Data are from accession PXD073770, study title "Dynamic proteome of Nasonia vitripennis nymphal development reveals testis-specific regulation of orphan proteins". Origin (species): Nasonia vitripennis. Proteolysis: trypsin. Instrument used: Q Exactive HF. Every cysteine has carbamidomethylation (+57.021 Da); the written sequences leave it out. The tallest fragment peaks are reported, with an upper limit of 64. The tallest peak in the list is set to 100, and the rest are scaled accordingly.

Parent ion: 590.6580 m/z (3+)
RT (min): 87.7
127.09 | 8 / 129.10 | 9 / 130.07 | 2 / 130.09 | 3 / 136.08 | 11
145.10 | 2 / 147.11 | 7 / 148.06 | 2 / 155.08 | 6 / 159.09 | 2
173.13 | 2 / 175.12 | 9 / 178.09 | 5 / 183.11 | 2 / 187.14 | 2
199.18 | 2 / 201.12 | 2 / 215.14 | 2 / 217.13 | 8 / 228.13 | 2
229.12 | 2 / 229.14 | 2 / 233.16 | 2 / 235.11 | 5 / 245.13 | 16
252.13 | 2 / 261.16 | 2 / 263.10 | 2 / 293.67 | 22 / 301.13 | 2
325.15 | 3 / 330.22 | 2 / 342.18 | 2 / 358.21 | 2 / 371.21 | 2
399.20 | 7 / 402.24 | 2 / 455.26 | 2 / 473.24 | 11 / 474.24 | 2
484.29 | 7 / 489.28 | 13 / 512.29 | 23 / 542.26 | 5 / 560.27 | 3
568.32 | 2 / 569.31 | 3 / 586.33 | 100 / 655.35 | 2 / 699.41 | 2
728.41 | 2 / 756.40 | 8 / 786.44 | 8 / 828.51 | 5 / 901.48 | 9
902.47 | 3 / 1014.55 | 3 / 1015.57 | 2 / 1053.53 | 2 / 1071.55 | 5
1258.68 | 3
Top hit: GPPFIPFIDSLPSLNR
Reliability: 99%
Next best: n/a
Formula: C84H128N20O22
Calculated monoisotopic mass: 1768.9512 Da
Error: +0.5 ppm
Cleavages seen: 12 of 15
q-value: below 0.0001
Observed mass: 1768.952 Da
Residues whose order the peaks leave open: G1-P2, P6-F7, L14-N15
Matched peaks: 586.33: y5 | 512.29: b5 | 293.67: y5(2+) | 245.13: PF internal | 489.28: y4 | 473.24: PFID internal | 901.48: y8 | 175.12: y1 | 217.13: PF-CO internal | 756.40: b7 | 127.09: a2 | 786.44: y7 | 484.29: a5 | 399.20: b4 | 155.08: b2 | 1071.55: b10 | 1014.55: y9 | 1258.68: y11 | 560.27: PFIDS internal | 569.31: y5-NH3 | 699.41: y6 | 371.21: a4 | 402.24: y3 | 201.12: SL internal | 1053.53: b10-H2O | 358.21: PFI internal | 728.41: a7 | 233.16: FI-CO internal | 455.26: PPFI internal | 252.13: b3 | 173.13: SL-CO internal | 568.32: y5-H2O | 261.16: FI internal | 228.13: LN internal | 342.18: PPF internal | 183.11: SL-H2O internal | 229.12: ID internal